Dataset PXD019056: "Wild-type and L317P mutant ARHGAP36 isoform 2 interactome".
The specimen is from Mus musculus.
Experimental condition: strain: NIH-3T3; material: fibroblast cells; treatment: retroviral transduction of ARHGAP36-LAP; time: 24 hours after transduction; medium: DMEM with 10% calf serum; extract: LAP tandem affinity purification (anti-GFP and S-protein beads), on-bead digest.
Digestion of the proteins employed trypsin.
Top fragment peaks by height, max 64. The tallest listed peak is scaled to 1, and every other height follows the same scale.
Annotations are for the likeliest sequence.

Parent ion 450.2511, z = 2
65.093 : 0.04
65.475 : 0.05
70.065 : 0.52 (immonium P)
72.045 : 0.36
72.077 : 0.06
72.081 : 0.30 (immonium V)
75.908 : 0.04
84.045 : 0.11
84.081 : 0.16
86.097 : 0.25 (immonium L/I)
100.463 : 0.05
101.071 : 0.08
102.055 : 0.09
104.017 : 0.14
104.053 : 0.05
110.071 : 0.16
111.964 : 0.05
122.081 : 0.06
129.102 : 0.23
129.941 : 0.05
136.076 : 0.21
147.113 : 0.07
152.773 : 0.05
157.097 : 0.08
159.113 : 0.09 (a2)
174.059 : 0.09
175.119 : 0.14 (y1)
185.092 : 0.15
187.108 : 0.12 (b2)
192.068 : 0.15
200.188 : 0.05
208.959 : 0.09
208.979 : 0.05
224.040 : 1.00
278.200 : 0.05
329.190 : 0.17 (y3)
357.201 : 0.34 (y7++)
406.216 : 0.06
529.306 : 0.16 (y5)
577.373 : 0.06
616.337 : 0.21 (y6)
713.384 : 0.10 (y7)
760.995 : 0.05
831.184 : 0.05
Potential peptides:
* VSPSSLPGR - 0.99
Modifications: none | Theoretical neutral mass: 898.4872 Da | Matched intensity: 37% | Source protein: Transmembrane protein 201 (Tmem201, A2A8U2) | Taxon: Mus musculus | Neutral mass: 898.488 Da | Residues whose order the peaks leave open: V1-S2, S5-L6, P7-G8